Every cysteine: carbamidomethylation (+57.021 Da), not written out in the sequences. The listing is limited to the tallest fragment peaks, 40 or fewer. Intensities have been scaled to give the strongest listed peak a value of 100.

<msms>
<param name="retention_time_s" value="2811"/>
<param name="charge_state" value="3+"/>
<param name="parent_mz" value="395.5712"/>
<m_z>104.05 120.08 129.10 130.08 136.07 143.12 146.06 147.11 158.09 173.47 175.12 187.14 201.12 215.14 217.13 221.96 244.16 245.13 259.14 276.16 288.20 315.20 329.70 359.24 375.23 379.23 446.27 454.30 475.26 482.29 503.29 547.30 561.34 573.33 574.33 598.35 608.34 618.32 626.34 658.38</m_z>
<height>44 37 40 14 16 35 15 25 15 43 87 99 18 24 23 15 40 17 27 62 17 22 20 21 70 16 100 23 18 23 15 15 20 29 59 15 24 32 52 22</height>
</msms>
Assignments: {"175.12": "y1", "375.23": "y3", "446.27": "y4", "215.14": "b2", "626.34": "b6", "158.09": "y1-NH3", "608.34": "b6-H2O", "187.14": "a2", "598.35": "a6"}
Possible sequences:
1. TIKPADIATVR (confidence 98%)
Modified residues: none
Error: -0.6 ppm
Share of listed intensity explained: 37%
Taxon: Labeo rohita
Observed mass: 1183.692 Da

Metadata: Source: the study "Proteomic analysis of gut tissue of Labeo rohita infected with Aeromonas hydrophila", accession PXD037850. The sample under study is from Labeo rohita. Sample details: material: intestine tissue; treatment: vehicle (PBS injection); time: 48 hours post infection. The peptides result from digestion with trypsin. The mass spectrometer used was Orbitrap Fusion, with HCD as the fragmentation method.